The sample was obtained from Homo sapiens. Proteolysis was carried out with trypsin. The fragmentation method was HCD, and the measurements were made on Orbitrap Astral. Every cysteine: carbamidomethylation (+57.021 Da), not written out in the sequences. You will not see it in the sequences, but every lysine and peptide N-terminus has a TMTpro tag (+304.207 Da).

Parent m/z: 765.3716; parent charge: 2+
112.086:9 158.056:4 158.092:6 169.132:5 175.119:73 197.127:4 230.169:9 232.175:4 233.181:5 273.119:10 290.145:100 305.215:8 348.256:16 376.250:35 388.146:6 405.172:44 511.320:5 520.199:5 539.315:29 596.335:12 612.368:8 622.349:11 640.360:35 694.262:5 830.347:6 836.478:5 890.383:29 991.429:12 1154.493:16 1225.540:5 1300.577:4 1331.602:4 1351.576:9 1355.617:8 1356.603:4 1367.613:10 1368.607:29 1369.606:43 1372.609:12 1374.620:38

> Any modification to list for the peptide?
Negative.

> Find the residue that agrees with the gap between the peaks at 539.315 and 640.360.
Delta = 101.045; match: threonine (T) (residue mass 101.048).

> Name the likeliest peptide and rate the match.
AYTPVSSDDDR [99%]

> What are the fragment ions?
175.119 y1+, 290.145 y2+, 405.172 y3+, 520.199 y4+, 694.262 y6+, 890.383 y8+, 991.429 y9+, 1154.493 y10+, 376.250 b1+, 539.315 b2+, 640.360 b3+, 836.478 b5+, 1355.617 b10+, 158.092 y1-NH3+, 273.119 y2-NH3+, 388.146 y3-NH3+, 622.349 b3-H2O+, 348.256 a1+, 511.320 a2+, 612.368 a3+, 169.132 internal PV-CO, 197.127 internal PV, 112.086 immonium R-NH3, 305.215 intact tag

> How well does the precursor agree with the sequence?
Computed m/z 765.3738, giving -2.8 ppm error.

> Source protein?
NADH-cytochrome b5 reductase 2 (CYB5R2, Q6BCY4), residues 68 to 78.

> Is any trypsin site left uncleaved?
No site was missed.